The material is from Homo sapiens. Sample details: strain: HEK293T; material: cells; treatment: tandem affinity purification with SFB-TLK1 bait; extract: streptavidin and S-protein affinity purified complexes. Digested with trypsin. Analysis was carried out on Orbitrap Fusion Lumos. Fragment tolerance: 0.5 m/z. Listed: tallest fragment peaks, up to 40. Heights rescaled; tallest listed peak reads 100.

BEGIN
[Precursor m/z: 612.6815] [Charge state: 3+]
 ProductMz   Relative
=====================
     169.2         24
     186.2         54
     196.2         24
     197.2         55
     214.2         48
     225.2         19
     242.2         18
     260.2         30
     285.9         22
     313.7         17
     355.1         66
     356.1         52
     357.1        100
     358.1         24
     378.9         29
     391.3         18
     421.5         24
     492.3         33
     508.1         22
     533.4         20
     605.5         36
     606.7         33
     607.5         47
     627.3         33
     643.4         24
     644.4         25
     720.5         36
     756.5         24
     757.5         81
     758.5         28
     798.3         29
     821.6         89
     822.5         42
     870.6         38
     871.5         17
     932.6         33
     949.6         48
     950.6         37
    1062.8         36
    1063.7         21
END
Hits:
  QLSFK[Carbamidomethyl]IIQTDLTMLK	fair
Fragment matches: 196.2 -> y3^2, 214.2 -> a2, 225.2 -> b2-17, 242.2 -> b2, 260.2 -> y2, 391.3 -> y3, 492.3 -> y4, 605.5 -> y5, 643.4 -> b5-18, 644.4 -> b5-17, 720.5 -> y6, 756.5 -> b6-18, 757.5 -> b6-17, 758.5 -> b6-17 isotope, 798.3 -> y13^2, 821.6 -> y7, 822.5 -> y7 isotope, 949.6 -> y8, 950.6 -> y8 isotope, 1062.8 -> y9, 1063.7 -> y9 isotope